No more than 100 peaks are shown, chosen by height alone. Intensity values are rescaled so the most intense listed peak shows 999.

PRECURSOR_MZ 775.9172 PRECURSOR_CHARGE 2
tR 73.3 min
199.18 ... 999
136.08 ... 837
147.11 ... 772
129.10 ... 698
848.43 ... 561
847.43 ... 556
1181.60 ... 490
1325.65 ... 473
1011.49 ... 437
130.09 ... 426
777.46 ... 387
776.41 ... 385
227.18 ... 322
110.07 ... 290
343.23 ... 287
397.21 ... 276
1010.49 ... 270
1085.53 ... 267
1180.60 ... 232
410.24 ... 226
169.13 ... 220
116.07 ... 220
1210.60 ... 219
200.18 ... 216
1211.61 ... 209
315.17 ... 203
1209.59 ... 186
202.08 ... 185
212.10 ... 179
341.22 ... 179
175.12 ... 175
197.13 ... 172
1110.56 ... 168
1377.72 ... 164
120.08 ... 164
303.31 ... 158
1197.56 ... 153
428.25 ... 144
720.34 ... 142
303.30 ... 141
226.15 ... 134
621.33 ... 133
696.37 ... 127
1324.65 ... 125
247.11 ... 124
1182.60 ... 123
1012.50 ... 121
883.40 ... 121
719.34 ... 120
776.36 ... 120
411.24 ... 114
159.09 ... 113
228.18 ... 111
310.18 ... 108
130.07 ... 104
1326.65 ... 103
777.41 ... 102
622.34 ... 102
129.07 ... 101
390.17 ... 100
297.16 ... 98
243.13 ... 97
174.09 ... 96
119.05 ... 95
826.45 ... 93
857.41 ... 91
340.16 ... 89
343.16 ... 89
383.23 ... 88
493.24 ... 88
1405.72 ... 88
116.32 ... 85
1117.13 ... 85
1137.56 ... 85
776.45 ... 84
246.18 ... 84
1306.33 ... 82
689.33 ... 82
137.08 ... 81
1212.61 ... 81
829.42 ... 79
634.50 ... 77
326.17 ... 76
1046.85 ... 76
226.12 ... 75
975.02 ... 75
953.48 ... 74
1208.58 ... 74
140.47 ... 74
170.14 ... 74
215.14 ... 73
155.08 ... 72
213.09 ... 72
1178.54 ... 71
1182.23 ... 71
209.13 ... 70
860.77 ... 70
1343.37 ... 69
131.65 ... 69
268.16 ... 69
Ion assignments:
147.11	y1 +K
246.18	y2 +V
343.23	y3 +P
847.43	y8
1010.49	y9 +Y
1210.60	y11 +SL
1324.65	y12 +N
227.18	b2 +LI
341.22	b3 +N
428.25	b4 +S
1137.56	b10
129.10	y1-H2O
130.09	y1-NH3
829.42	y8-H2O
410.24	b4-H2O
199.18	a2
268.16	APV internal
297.16	QAP internal
315.17	INS internal
136.08	immonium Y
137.08	immonium Y M+1
200.18	a2 M+1
228.18	b2 M+1
411.24	b4-H2O M+1
848.43	y8 M+1
1211.61	y11 M+1
1212.61	y11 M+2
Suggested sequence: LINSLYPEGQAPVK plus a sodium ion in place of a proton (+21.982 Da), site not determined
Reliability: 0.90
Protein: Transgelin-2 (Tagln2, Q9WVA4) | Organism: Mus musculus | Measured neutral mass: 1549.820 Da

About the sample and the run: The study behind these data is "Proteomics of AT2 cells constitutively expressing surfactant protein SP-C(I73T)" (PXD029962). The sample was sourced from Mus musculus. Recorded for this sample: strain: C57BL/6J; material: isolated lung alveolar type 2 cells; genotype: wild type (WT/CreERT). Digestion was done with trypsin. Spectra were acquired by HCD fragmentation; the instrument was Q Exactive HF.